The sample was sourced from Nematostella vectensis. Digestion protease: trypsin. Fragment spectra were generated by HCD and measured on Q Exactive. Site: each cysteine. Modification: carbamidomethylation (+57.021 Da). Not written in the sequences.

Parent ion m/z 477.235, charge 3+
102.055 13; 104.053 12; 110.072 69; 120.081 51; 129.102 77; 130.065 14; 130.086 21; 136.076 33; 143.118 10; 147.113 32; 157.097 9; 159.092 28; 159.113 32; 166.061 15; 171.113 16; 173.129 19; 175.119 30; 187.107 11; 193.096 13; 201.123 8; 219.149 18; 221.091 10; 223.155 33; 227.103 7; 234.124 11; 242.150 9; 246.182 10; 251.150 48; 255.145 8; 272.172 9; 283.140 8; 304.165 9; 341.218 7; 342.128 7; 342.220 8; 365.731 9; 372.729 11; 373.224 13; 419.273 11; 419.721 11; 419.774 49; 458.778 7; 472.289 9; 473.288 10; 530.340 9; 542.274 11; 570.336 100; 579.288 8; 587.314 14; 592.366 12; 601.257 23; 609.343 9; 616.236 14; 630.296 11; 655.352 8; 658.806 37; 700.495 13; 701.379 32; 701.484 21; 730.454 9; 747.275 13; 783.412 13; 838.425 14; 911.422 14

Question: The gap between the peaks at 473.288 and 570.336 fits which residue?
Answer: The match is proline (P): gap 97.048, residue mass 97.053.

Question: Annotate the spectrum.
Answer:
175.12: y1 +R
473.29: y4 +GQL
570.34: y5 +P
701.38: y6 +M
419.72: y7^2 +H
630.30: y10^2 +YEE
658.81: y11^2 +G
171.11: b2 +IG
143.12: a2
283.14: int. PGQ
102.06: immonium E
104.05: immonium M
110.07: immonium H
136.08: immonium Y

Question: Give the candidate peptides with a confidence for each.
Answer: IGYEEHMPGQLR
Confidence: very strong

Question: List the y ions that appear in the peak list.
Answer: y1, y4, y5, y6, y7, y10 and y11.

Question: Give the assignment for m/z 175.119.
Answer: The peak at m/z 175.119 belongs to y1, i.e. the last residue (R), charge 1+.

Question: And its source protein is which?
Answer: Clu domain-containing protein (NEMVEDRAFT_v1g60050, A7RFD0), residues 283 to 294.

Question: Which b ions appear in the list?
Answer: b2.